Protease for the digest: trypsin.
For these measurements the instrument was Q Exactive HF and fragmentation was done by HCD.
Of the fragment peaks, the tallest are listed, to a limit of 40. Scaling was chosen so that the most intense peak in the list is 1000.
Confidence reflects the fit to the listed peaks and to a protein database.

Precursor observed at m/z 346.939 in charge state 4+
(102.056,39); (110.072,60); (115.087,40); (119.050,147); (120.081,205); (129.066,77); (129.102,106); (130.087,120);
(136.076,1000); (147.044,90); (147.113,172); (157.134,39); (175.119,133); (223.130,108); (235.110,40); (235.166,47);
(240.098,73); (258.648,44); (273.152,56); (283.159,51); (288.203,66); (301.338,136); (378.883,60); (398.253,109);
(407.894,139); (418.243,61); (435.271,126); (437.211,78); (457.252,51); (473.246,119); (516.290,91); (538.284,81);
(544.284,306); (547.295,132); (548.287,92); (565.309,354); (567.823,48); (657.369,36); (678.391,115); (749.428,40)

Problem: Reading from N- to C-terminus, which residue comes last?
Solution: Lysine, symbol K.

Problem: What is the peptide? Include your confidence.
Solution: YSSRAAALFRDK (very strong)

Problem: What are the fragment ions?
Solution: immonium Y 136.076; y4 565.309; immonium F 120.081; y1 147.113; y11(3+) 407.894; y4-18 547.295; y1-17 130.087; y5 678.391; y1-18 129.102; y4-17 548.287; y3 418.243; y10(3+) 378.883; y4(2+) 283.159; y10(2+) 567.823; y6 749.428

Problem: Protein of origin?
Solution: ADP-ribosylation factor GTPase-activating protein 1 (Arfgap1, Q9EPJ9), residues 103 to 114.